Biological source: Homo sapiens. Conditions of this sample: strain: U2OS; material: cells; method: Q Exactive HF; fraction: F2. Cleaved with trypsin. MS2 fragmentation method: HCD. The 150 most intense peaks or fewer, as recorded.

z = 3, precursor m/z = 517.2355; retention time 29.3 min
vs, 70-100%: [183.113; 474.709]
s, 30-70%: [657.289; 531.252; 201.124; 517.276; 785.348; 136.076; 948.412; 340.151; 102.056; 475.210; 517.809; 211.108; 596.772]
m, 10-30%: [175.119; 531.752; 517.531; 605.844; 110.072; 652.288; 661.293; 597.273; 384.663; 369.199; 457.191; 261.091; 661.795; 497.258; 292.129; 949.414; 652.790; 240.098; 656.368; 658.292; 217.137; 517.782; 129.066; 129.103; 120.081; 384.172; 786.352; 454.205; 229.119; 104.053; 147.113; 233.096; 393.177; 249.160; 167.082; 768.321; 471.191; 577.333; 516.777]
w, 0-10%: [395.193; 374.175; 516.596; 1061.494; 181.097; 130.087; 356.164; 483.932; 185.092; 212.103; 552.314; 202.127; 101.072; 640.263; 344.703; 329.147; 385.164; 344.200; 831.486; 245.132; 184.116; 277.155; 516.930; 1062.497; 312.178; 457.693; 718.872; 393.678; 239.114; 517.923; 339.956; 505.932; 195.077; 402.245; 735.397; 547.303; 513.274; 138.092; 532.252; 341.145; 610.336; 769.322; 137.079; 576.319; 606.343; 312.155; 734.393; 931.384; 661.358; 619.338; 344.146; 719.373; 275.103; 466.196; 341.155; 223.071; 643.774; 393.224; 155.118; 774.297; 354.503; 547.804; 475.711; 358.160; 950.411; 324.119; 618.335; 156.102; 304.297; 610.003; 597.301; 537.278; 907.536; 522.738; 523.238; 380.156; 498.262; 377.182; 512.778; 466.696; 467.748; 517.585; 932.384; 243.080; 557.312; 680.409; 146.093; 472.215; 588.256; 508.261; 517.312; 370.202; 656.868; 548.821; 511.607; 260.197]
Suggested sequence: EVEMLYQC(cam)QGHR, firm
PTMs: carbamidomethylation on C8
Elemental formula: C64H100N20O21S2
Calculated mass: 1548.6813 Da
Matched intensity: 62%
Cleavages seen: 10 of 11
Protein: MAP kinase-interacting serine/threonine-protein kinase 2 (MKNK2, Q9HBH9)
Position in protein: 129-140
Protein's organism: Homo sapiens
Precursor neutral mass: 1548.685 Da
Ions assigned: 101.072 [immonium Q] | 102.056 [a1] | 104.053 [immonium M] | 110.072 [immonium H] | 136.076 [immonium Y] | 137.079 [immonium Y 13C] | 175.119 [y1] | 201.124 [a2] | 202.127 [a2 13C] | 211.108 [b2-H2O] | 217.137 [int(ML-CO)] | 229.119 [b2] | 233.096 [int(EM-CO)] | 243.080 [int(EM-H2O)] | 245.132 [int(ML)] | 249.160 [int(LY-CO)] | 261.091 [int(EM)] | 277.155 [int(LY)] | 292.129 [int(YQ)] | 312.178 [y2] | 329.147 [y5++] | 340.151 [b3-H2O] | 341.155 [b3-H2O 13C] | 356.164 [int(EML-H2O)] | 358.160 [b3] | 369.199 [y3] | 370.202 [y3 13C] | 374.175 [int(EML)] | 384.663 [y6-NH3++] | 385.164 [y6-NH3++ 13C] | 393.177 [y6++] | 393.678 [y6++ 13C] | 466.196 [y7-NH3++] | 466.696 [y7-NH3++ 13C] | 471.191 [b4-H2O] | 474.709 [y7++] | 475.210 [y7++ 13C] | 475.711 [y7++ 13C2] | 497.258 [y4] | 498.262 [y4 13C] | 522.738 [y8-NH3++] | 523.238 [y8-NH3++ 13C] | 531.252 [y8++] | 531.752 [y8++ 13C] | 532.252 [y8++ 13C2] | 588.256 [y9-NH3++] | 596.772 [y9++] | 597.273 [y9++ 13C] | 640.263 [y5-NH3] | 652.288 [y10-H2O++] | 652.790 [y10-H2O++ 13C] | 657.289 [y5] | 658.292 [y5 13C] | 661.293 [y10++] | 661.795 [y10++ 13C] | 768.321 [y6-NH3] | 769.322 [y6-NH3 13C] | 785.348 [y6] | 786.352 [y6 13C] | 931.384 [y7-NH3] | 932.384 [y7-NH3 13C] | 948.412 [y7] | 949.414 [y7 13C] | 950.411 [y7 13C2] | 1061.494 [y8] | 1062.497 [y8 13C]